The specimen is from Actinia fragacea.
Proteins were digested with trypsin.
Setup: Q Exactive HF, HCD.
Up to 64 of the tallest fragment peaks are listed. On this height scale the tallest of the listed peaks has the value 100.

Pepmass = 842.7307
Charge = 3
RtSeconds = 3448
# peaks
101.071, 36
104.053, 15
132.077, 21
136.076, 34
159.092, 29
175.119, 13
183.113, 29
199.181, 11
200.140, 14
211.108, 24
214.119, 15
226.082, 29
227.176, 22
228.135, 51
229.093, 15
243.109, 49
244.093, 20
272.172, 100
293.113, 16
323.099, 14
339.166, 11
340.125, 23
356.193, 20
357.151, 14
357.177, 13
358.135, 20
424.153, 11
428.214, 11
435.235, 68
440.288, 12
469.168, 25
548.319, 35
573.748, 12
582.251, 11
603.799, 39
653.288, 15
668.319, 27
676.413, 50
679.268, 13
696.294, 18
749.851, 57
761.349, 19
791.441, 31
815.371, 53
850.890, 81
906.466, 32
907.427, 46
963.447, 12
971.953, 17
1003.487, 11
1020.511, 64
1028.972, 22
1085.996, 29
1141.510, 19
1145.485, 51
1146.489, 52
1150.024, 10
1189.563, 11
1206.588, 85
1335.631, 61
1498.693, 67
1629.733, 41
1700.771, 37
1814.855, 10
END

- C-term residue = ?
  Arginine, R.

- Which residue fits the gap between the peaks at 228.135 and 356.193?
  Between the peaks lies a gap of 128.058, matching glutamine (Q), for which the residue mass is 128.059.

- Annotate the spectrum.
  175.119 -> y(1), 272.172 -> y(2), 435.235 -> y(3), 548.319 -> y(4), 676.413 -> y(5), 791.441 -> y(6), 906.466 -> y(7), 1020.511 -> y(8), 1206.588 -> y(9), 603.799 -> y(9)++, 1335.631 -> y(10), 668.319 -> y(10)++, 1498.693 -> y(11), 749.851 -> y(11)++, 1629.733 -> y(12), 815.371 -> y(12)++, 1700.771 -> y(13), 850.890 -> y(13)++, 907.427 -> y(14)++, 971.953 -> y(15)++, 1028.972 -> y(16)++, 1085.996 -> y(17)++, 1150.024 -> y(18)++, 228.135 -> b(2), 356.193 -> b(3), 1003.487 -> y(8)-NH3, 1189.563 -> y(9)-NH3, 963.447 -> y(15)-NH3++, 1141.510 -> y(18)-NH3++, 211.108 -> b(2)-NH3, 339.166 -> b(3)-NH3, 696.294 -> b(6)-NH3, 200.140 -> a(2), 226.082 -> int. NE-H2O, 229.093 -> int. NN, 243.109 -> int. NQ, 244.093 -> int. NE, 293.113 -> int. YE, 340.125 -> int. NNE-H2O, 357.151 -> int. NQN, 357.177 -> int. NEL, 358.135 -> int. NNE, 424.153 -> int. MYE, 428.214 -> int. NELA, 101.071 -> Imm-Q, 104.053 -> Imm-M, 136.076 -> Imm-Y, 159.092 -> Imm-W

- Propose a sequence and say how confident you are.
  INQNNELAMYEWNDDKLYPR (near certain)

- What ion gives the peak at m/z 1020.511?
  The ion observed at m/z 1020.511 is y(8). It represents the last 8 residues (NDDKLYPR), charge 1+.

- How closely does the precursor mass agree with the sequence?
  We calculate m/z 842.7288, so the error is +2.3 ppm.